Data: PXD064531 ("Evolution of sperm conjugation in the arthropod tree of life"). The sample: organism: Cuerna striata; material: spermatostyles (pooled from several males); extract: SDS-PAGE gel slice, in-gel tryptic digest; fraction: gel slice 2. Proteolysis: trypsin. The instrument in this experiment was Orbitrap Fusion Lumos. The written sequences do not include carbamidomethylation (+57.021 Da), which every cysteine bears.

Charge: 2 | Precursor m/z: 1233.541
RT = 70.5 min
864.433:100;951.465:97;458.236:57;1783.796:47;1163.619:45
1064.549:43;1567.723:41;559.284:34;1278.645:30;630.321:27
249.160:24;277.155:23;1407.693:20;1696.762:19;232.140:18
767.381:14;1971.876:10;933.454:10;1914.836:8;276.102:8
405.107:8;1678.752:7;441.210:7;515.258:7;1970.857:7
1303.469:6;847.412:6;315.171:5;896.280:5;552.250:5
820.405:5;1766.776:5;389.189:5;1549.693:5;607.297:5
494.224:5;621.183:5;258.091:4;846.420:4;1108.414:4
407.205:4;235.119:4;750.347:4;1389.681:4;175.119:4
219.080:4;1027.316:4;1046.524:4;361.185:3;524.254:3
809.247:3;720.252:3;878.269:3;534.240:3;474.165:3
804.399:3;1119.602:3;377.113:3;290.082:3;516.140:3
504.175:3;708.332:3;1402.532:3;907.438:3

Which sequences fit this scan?
LYMSGMSECEDVISPHATPEGR (high)

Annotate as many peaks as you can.
175.119 [y1]; 219.080 [MS internal]; 232.140 [y2]; 235.119 [PH internal]; 249.160 [a2]; 258.091 [MSG-H2O internal]; 276.102 [MSG internal]; 277.155 [b2]; 290.082 [EC internal]; 361.185 [y3]; 377.113 [SEC internal]; 405.107 [CED internal]; 407.205 [PHAT internal]; 441.210 [y4-NH3]; 458.236 [y4]; 504.175 [CEDV internal]; 524.254 [a5]; 534.240 [b5-H2O]; 552.250 [b5]; 559.284 [y5]; 630.321 [y6]; 750.347 [y7-NH3]; 767.381 [y7]; 846.420 [y8-H2O]; 847.412 [y8-NH3]; 864.433 [y8]; 933.454 [y9-H2O]; 951.465 [y9]; 1064.549 [y10]; 1163.619 [y11]; 1278.645 [y12]; 1303.469 [b11]; 1389.681 [y13-H2O]; 1402.532 [b12]; 1407.693 [y13]; 1567.723 [y14]; 1678.752 [y15-H2O]; 1696.762 [y15]; 1766.776 [y16-NH3]; 1783.796 [y16]; 1914.836 [y17]

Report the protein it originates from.
Uncharacterized protein (g.26810, A0A1B6GKN5, Cuerna arida), residues 99 to 120.